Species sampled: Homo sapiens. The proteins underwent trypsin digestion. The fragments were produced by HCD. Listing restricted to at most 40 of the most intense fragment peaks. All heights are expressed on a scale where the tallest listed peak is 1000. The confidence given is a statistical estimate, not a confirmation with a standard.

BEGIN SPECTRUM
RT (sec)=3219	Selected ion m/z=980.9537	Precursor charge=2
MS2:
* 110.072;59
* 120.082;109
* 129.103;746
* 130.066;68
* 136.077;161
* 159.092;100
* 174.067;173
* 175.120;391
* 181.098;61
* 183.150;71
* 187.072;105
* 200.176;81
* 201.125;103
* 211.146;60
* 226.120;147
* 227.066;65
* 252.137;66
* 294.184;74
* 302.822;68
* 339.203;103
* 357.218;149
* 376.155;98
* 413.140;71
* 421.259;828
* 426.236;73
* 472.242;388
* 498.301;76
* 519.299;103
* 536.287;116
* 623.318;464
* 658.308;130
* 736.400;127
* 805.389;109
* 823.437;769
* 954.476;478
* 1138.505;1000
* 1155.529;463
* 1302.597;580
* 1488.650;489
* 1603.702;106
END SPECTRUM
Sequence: KVEDGEFWM(ox)SLSDFVR
P(correct): 85%
Next best: nothing close
Modifications: oxidation on M9
Calculated mass: 1959.9037 Da
Explained intensity: 54%
Bonds covered: 10 of 15
From protein: Calpain-8 (CAPN8, A6NHC0)
Protein positions: 318-333
Protein's organism: Homo sapiens
Neutral mass: 1959.893 Da
Residues whose order the peaks leave open: K1-E3, G5-E6, W8-M9, F14-V15
Assigned peaks:
| m/z | ion |
|---|---|
| 175.120 | y1 +R |
| 421.259 | y3 +FV |
| 536.287 | y4 +D |
| 623.318 | y5 +S |
| 736.400 | y6 +L |
| 823.437 | y7 +S |
| 357.218 | b3 +KVE |
| 472.242 | b4 +D |
| 658.308 | b6 +GE |
| 805.389 | b7 +F |
| 1138.505 | b9 +WM(ox) |
| 211.146 | b2-NH3 |
| 339.203 | b3-H2O |
| 200.176 | a2 |
| 187.072 | internal-GE |
| 201.125 | internal-SL |
| 120.082 | Imm-F |
| 159.092 | Imm-W |